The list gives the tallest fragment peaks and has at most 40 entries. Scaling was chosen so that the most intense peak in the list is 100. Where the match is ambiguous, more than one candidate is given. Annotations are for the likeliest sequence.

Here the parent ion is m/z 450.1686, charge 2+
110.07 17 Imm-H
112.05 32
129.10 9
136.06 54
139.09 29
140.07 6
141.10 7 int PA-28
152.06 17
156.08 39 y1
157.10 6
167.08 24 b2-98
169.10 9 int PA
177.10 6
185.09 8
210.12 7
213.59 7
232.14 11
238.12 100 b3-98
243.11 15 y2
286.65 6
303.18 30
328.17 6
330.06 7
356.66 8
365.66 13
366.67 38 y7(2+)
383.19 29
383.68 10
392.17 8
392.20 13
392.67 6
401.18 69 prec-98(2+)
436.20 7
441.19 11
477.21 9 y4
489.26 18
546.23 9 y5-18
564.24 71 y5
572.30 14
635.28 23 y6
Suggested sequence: S[Phospho]PASSFSH
Conf.: firm, 99%
Modifications: phosphorylation on S1 | Formula: C35H51N10O16P | Error: +0.5 ppm | Matched intensity: 53% | From protein: Microtubule-associated protein 1A (MAP1A, P78559) | Protein positions: 1288-1295 | Species: Homo sapiens | Cleavage: one end was not made by the enzyme | Stretches of unproven order: S5-F6

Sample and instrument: Organism: Homo sapiens. Sample conditions: material: brain tissue, entorhinal cortex; clinical group: Alzheimer's disease (Braak stage III-IV); extract: Fe(III)-IMAC phosphopeptide enrichment. Proteins were digested with trypsin. Fragment spectra were generated by HCD and measured on Q Exactive HF.